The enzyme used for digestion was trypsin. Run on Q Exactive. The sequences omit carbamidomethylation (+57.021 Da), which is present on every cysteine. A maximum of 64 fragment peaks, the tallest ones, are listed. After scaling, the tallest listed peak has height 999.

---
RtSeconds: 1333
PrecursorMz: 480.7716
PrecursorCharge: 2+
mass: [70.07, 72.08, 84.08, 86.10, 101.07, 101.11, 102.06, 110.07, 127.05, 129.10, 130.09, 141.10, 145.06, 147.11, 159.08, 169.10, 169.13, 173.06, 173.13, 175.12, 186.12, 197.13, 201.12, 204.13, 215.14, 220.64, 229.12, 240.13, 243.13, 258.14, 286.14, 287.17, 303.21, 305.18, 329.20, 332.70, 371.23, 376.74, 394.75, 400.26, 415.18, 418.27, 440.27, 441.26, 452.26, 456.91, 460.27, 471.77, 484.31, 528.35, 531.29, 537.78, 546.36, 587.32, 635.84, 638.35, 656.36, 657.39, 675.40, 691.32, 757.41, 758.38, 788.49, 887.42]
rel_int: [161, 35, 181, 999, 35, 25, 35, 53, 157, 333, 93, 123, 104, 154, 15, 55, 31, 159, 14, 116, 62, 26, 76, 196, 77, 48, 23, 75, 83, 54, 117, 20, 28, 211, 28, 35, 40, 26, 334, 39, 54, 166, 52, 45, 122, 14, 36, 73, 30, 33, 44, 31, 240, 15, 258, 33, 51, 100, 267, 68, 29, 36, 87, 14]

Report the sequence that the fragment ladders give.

The precursor is at m/z 480.7716, its charge is 2+, and its neutral mass is 959.529 Da.

y ladder as read from the C-terminus, with water plus a proton (19.018) as the base:
y1 147.11: +128.09 = K
y2 204.13: +57.02 = G
y3 305.18: +101.05 = T
y4 418.27: +113.09 = L/I
y5 546.36: +128.09 = K
y6 675.40: +129.04 = E
y7 788.49: +113.09 = L/I
Gap from the last y ion to MH+: 172.05 = a gap that may be D + G (this step gives no order)

Beginning at a proton (1.007), read the b ions from the N-terminus:
b2 173.06: +172.05 = a gap that may be D + G (this step gives no order)
b3 286.14: +113.08 = L/I
b4 415.18: +129.04 = E
b6 656.36: +241.18 = a gap that may be K + L/I (this step gives no order)
b7 757.41: +101.05 = T
Last b ion to whole peptide (MH+, less water): 185.12 = a gap that may be G + K (this step gives no order)

These singly charged ions give only part of the sequence: <172.05>LEKLTGK. L = Leu or Ile.

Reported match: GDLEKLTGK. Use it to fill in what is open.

172.05 = GD (calculated 172.048)
The peptide's calculated mass is 959.529 Da.

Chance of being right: 99%
Peak labels:
imm. K-17 84.08
imm. L/I 86.10
imm. K 101.11
imm. E 102.06
y1-18 129.10
y1-17 130.09
a2 145.06
y1 147.11
TG internal 159.08
b2 173.06
y2-18 186.12
LT-18 internal 197.13
y4-17^2 201.12
y2 204.13
LT internal 215.14
DL internal 229.12
LE internal 243.13
a3 258.14
b3 286.14
y3-18 287.17
y3 305.18
y6-18^2 329.20
LEK internal 371.23
y7^2 394.75
y4-18 400.26
b4 415.18
y4 418.27
y8^2 452.26
precursor-18^2 471.77
LEKL internal 484.31
y5-18 528.35
y5 546.36
b6-18 638.35
b6 656.36
y6-18 657.39
y6 675.40
b7 757.41
y7 788.49